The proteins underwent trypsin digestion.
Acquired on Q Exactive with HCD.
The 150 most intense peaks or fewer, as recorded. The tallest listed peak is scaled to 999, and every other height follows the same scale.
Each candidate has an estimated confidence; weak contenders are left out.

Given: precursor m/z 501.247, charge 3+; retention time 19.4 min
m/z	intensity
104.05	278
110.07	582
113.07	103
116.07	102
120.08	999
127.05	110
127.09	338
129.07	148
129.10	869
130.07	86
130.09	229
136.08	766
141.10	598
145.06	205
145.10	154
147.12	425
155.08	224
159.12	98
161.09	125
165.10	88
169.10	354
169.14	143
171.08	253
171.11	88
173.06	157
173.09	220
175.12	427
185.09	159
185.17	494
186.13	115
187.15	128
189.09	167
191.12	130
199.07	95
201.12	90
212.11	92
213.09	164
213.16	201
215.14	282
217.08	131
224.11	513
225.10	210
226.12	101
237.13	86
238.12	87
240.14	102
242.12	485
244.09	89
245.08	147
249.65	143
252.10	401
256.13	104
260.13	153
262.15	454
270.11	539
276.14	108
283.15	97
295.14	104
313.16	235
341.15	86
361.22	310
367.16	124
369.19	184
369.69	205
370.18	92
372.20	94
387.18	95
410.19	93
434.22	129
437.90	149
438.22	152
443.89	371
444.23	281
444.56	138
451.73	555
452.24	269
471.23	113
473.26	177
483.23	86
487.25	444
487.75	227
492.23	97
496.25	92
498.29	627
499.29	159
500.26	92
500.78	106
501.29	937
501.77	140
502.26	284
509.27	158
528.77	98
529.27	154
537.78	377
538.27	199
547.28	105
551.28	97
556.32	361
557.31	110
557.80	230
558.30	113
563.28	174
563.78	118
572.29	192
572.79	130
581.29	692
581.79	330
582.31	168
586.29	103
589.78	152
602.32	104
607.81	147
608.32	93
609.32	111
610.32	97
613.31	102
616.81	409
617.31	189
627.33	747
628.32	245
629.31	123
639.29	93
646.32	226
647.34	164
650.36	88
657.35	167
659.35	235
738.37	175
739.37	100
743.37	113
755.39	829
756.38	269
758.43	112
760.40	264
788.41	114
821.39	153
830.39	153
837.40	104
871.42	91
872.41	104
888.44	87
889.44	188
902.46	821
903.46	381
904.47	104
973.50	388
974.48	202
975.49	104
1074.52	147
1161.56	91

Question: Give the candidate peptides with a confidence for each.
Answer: DGPASTAFQEHVSR
Reliability: almost certain

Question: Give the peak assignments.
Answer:
175.12 → y1
262.15 → y2
361.22 → y3
498.29 → y4
249.65 → y4²⁺
627.33 → y5
755.39 → y6
902.46 → y7
451.73 → y7²⁺
973.50 → y8
487.25 → y8²⁺
537.78 → y9²⁺
581.29 → y10²⁺
616.81 → y11²⁺
443.89 → y12³⁺
173.06 → b2
270.11 → b3
341.15 → b4
609.32 → y5-H2O
738.37 → y6-NH3
369.19 → y6-H2O²⁺
369.69 → y6-NH3²⁺
528.77 → y9-H2O²⁺
529.27 → y9-NH3²⁺
572.29 → y10-H2O²⁺
607.81 → y11-H2O²⁺
252.10 → b3-H2O
145.06 → a2
242.12 → a3
313.16 → a4
127.09 → internal GP-CO
141.10 → internal PA-CO
145.10 → internal TA-CO
155.08 → internal GP
161.09 → internal ST-CO
169.10 → internal PA
171.08 → internal ST-H2O
173.09 → internal TA
189.09 → internal ST
226.12 → internal GPA
238.12 → internal PAS-H2O
256.13 → internal PAS
260.13 → internal AST
110.07 → Imm-H
120.08 → Imm-F
444.23 → y12³⁺ M+1
444.56 → y12³⁺ M+2
452.24 → y7²⁺ M+1
487.75 → y8²⁺ M+1
499.29 → y4 M+1
572.79 → y10-H2O²⁺ M+1
581.79 → y10²⁺ M+1
617.31 → y11²⁺ M+1
739.37 → y6-NH3 M+1
903.46 → y7 M+1
904.47 → y7 M+2